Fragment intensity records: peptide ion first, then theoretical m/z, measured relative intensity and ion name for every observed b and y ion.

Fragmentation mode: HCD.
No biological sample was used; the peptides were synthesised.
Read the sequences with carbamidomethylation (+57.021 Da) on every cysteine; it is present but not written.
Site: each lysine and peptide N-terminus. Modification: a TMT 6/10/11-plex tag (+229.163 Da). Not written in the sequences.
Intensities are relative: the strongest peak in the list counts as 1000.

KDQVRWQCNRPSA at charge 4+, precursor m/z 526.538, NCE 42
177.087   70 y2
274.140   290 y3
294.218   70 b1^2+
351.731   1000 b2^2+
362.566   150 b5^3+
415.760   510 b3^2+
424.592   30 b6^3+
430.241   70 y4
465.295   170 b4^2+
467.279   130 b7^3+
520.622   70 b8^3+
544.284   130 y5
558.636   290 b9^3+
610.670   30 b10^3+
636.385   50 b6^2+
637.315   30 y10^2+
701.344   310 y11^2+
704.314   230 y6
832.373   120 y7
837.451   70 b9^2+
1018.452   120 y8

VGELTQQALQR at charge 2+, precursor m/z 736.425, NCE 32
175.119   520 y1
303.178   70 y2
329.239   560 b1
386.260   130 b2
416.262   90 y3
487.299   180 y4
515.303   480 b3
615.357   80 y5
628.387   360 b4
729.434   300 b5
743.416   130 y6
844.464   250 y7
857.493   250 b6
957.548   430 y8
985.552   310 b7
1056.589   410 b8
1086.590   120 y9
1143.612   1000 y10
1169.673   250 b9
1297.731   250 b10

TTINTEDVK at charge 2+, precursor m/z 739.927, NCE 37
331.218   330 b1
376.276   500 y1
432.266   470 b2
475.344   1000 y2
545.350   270 b3
590.371   230 y3
659.393   260 b4
719.414   150 y4
760.440   100 b5
820.461   180 y5
889.483   150 b6
934.504   310 y6
1004.510   650 b7
1047.588   120 y7
1103.578   130 b8
1148.636   160 y8

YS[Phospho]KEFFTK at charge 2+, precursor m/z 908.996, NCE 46
376.276   1000 y1
393.234   730 b1
477.323   580 y2
624.392   280 y3
629.384   20 y6^2+
771.460   220 y4
900.503   90 y5

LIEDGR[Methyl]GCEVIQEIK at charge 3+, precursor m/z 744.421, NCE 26
343.254   100 b1
376.276   140 y1
430.276   20 y5^2+
456.338   50 b2
464.277   50 b6^2+
489.360   140 y2
492.787   10 b7^2+
572.803   10 b8^2+
585.381   40 b3
618.402   90 y3
637.324   100 b9^2+
686.858   60 b10^2+
700.408   540 b4
746.461   110 y4
766.427   1000 y11^2+
807.430   70 b12^2+
823.940   60 y12^2+
859.545   50 y5
871.951   100 b13^2+
888.462   40 y13^2+
928.493   40 b14^2+
945.004   90 y14^2+
958.613   40 y6